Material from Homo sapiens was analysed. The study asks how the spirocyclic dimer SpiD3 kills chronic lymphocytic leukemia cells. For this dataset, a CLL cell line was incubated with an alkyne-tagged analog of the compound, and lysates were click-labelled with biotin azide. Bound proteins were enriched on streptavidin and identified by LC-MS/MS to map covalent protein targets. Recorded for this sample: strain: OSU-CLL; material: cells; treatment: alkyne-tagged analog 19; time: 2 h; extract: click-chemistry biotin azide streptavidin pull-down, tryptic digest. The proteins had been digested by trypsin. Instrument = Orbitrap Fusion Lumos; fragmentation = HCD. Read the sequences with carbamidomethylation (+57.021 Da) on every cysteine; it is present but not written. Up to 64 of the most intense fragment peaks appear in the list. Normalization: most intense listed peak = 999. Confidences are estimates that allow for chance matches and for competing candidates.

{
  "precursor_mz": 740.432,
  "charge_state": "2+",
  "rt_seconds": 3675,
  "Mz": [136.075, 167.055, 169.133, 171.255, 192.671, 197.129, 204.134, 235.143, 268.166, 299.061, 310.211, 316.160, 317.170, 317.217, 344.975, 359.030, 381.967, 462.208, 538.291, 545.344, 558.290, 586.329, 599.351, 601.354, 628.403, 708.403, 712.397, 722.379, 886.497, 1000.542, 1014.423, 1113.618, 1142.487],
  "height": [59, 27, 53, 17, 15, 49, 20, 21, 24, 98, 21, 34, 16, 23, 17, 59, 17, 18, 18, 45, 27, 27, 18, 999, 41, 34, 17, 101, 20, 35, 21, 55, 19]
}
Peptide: VAPVINNGSPTILGK
Reliability: 0.90
Molecular formula: C66H114N18O20 | Share of listed intensity explained: 12% | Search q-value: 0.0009 | Neutral mass: 1478.849 Da
Peak annotations: 204.134 = y2 | 268.166 = b3 | 317.217 = y3 | 628.403 = y6 | 708.403 = b7 | 886.497 = y9 | 1000.542 = y10 | 1113.618 = y11